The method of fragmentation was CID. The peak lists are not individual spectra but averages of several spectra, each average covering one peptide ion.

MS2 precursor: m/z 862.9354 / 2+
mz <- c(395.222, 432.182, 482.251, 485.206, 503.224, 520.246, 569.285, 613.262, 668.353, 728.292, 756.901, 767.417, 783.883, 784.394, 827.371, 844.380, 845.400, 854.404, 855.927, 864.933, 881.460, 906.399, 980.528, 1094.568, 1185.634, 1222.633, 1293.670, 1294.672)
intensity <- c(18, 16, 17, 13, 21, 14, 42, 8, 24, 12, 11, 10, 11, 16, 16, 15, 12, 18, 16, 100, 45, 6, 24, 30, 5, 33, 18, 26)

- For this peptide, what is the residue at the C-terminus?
  K, lysine.

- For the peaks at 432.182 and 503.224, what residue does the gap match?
  The residue matching the gap of 71.042 is alanine (A), residue mass 71.037.

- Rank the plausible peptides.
  ASC[Carbamidomethyl]LAQNVNVVSSTFK (99%)

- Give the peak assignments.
  881.460 is y8; 569.285 is y5; 1222.633 is y11; 1094.568 is y10; 1294.672 is y12 iso1; 668.353 is y6; 980.528 is y9; 503.224 is b5; 395.222 is y3; 854.404 is parent-NH3++; 1293.670 is y12; 482.251 is y4; 432.182 is b4; 827.371 is b8-NH3; 784.394 is y14++ iso1; 844.380 is b8; 485.206 is b5-H2O; 728.292 is b7-NH3; 783.883 is y14++; 767.417 is y7; 613.262 is b6-H2O

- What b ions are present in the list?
  b4, b5 and b8.

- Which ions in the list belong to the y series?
  y3, y4, y5, y6, y7, y8, y9, y10, y11, y12 and y14.

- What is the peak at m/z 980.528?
  At m/z 980.528 the ion is y9, which denotes the last 9 residues (VNVVSSTFK), charge 1+.